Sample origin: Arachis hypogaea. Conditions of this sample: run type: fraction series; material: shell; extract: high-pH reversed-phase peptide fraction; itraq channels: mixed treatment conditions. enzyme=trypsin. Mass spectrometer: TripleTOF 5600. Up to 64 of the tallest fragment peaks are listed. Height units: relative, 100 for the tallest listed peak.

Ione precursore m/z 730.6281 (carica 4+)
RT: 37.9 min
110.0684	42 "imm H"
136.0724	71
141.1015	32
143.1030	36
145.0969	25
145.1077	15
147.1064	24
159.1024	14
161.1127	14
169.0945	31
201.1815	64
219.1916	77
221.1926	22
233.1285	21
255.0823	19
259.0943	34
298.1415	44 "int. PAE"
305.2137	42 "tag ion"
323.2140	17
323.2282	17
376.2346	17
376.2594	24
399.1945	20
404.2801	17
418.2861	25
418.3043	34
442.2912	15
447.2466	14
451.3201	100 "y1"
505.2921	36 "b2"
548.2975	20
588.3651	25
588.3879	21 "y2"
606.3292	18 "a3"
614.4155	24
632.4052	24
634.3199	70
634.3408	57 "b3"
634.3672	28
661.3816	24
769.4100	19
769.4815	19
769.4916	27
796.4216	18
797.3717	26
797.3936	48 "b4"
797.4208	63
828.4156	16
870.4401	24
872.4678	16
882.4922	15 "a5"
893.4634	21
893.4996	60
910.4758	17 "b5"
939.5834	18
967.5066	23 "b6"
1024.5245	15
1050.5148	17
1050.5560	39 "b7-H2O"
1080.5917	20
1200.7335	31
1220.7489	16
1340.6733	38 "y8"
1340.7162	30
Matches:
1) [iTRAQ8plex]-AEEYLGTLPAETPYSEFEHK[iTRAQ8plex] (confidence 0.90)
Chemical formula: C119[13C]14H199N29[15N]2O42 | Precursor mass error: +1.2 ppm | Matched intensity: 28% | Bond coverage: 8 of 19 | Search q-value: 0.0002 | Taxon: Arachis hypogaea